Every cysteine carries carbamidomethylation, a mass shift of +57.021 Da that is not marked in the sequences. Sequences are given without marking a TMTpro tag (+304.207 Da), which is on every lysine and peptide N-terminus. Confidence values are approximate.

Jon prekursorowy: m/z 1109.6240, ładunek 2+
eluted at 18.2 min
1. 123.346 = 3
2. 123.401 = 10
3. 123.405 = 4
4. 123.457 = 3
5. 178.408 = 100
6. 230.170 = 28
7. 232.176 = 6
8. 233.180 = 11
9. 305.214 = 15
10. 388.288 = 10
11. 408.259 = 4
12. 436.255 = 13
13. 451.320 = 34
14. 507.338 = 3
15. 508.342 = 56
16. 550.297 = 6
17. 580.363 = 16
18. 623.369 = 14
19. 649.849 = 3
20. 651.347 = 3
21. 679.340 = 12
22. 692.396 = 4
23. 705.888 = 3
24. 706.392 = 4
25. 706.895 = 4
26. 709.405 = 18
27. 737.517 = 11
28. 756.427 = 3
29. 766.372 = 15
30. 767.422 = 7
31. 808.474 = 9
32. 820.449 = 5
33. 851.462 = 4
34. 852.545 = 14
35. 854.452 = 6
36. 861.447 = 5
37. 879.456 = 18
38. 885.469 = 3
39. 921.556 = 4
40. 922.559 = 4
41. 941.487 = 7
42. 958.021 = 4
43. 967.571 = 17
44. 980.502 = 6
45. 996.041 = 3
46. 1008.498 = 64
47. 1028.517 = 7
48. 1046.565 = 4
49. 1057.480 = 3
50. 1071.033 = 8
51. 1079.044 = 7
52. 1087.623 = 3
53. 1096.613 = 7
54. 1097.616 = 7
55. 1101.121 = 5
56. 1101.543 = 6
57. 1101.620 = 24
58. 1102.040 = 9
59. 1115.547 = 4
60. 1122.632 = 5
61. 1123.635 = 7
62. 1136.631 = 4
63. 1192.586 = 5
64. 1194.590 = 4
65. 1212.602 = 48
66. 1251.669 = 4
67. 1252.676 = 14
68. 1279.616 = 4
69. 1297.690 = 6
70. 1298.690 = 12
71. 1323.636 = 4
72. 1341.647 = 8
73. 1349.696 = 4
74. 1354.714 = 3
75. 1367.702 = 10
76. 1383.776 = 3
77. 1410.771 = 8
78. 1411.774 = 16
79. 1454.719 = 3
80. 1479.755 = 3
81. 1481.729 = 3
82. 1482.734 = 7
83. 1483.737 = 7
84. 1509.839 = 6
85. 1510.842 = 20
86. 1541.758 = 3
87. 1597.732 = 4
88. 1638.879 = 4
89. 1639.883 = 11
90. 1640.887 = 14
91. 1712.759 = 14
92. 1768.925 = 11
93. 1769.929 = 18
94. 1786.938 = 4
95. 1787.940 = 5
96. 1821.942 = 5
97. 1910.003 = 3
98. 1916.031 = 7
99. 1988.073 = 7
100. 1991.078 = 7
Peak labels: {"451.320": "y1 +K", "580.363": "y2 +E", "709.405": "y3 +E", "808.474": "y4 +V", "921.556": "y5 +L", "1122.632": "y7 +SN", "1251.669": "y8 +E", "1481.729": "y10 +DD", "737.517": "b1 +K", "852.545": "b2 +D", "967.571": "b3 +D", "1096.613": "b4 +E", "1297.690": "b6 +SN", "1410.771": "b7 +L", "705.888": "b7²⁺", "1509.839": "b8 +V", "1638.879": "b9 +E", "305.214": "tag ion", "706.392": "b7²⁺ M+1", "706.895": "b7²⁺ M+2", "922.559": "y5 M+1", "1097.616": "b4 M+1"}
Peptide call: KDDESNLVEEK - 99%
Chemical formula: C77[13C]21H163N17[15N]6O33 | Share of listed intensity explained: 20% | Backbone bonds with an ion: 9 of 10 | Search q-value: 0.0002 | Protein: Kinesin light chain 1 (KLC1, Q07866) | Protein positions: 58-68 | Taxon: Homo sapiens | Observed mass: 2217.233 Da

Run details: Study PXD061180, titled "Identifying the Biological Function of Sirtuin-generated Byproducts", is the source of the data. The sample analysed here came from Homo sapiens. Recorded for this sample: strain: HCT116; material: cell lysate; extract: soluble fraction after 48-58 °C heat gradient; multiplexed treatments: water control, O-acetyl-ADP-ribose, ADP-ribose, nicotinamide, NAD, AMP (1 mM each). Digestion of the proteins employed trypsin. Fragment spectra were generated by HCD and measured on Orbitrap Fusion Lumos.